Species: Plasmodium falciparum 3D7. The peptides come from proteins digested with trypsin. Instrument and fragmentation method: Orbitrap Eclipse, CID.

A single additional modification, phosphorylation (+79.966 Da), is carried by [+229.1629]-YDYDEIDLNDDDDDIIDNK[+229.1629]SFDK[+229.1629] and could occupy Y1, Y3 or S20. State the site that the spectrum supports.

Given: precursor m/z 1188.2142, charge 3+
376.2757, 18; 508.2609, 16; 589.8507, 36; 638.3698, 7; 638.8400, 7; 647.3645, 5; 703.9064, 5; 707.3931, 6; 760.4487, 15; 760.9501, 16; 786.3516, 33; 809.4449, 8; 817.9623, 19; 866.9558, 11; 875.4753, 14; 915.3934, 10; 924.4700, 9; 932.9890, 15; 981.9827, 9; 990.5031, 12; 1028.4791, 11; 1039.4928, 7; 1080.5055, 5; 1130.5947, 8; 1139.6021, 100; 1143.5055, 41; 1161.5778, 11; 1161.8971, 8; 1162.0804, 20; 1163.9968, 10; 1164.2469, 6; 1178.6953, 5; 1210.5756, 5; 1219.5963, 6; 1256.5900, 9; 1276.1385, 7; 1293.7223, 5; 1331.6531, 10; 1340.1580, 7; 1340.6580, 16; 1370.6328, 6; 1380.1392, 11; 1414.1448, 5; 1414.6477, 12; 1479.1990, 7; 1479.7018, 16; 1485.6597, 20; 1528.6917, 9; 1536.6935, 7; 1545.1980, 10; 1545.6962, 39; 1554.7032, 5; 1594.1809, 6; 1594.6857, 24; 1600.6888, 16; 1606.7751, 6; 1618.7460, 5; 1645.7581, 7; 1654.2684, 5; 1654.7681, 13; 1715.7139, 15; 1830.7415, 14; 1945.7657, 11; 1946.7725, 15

b4 at 786.3516, b7 at 1143.5055 and b10 at 1485.6597 will fit S20 but will not fit Y3. Fits S20, not Y1: b4 at 786.3516, b7 at 1143.5055 and b10 at 1485.6597. The modified site is S20, giving [+229.1629]-YDYDEIDLNDDDDDIIDNK[+229.1629]S[+79.9663]FDK[+229.1629].

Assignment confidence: 0.99
Fragment assignments: 376.2757: y1, 638.3698: y3, 638.8400: y6++, 809.4449: y9++, 866.9558: y10++, 924.4700: y11++, 981.9827: y12++, 1039.4928: y13++, 1210.5756: y16++, 508.2609: b2, 786.3516: b4, 915.3934: b5, 1028.4791: b6, 1143.5055: b7, 1256.5900: b8, 1370.6328: b9, 1485.6597: b10, 1600.6888: b11, 1715.7139: b12, 1830.7415: b13, 1945.7657: b14, 1594.1809: b22++, 707.3931: y4-H3PO4, 1178.6953: y6-H3PO4, 589.8507: y6-H3PO4++, 1293.7223: y7-H3PO4, 647.3645: y7-H3PO4++, 703.9064: y8-H3PO4++, 760.4487: y9-H3PO4++, 817.9623: y10-H3PO4++, 875.4753: y11-H3PO4++, 932.9890: y12-H3PO4++, 990.5031: y13-H3PO4++, 1161.5778: y16-H3PO4++, 1340.1580: y19-H3PO4++, 1380.1392: y19-H2O++, 1479.1990: y21-H3PO4++, 1414.1448: b20-H3PO4++, 1545.1980: b22-H3PO4++, 760.9501: y9-H3PO4++ isotope, 1162.0804: y16-H3PO4++ isotope, 1340.6580: y19-H3PO4++ isotope, 1414.6477: b20-H3PO4++ isotope, 1479.7018: y21-H3PO4++ isotope, 1946.7725: b14 isotope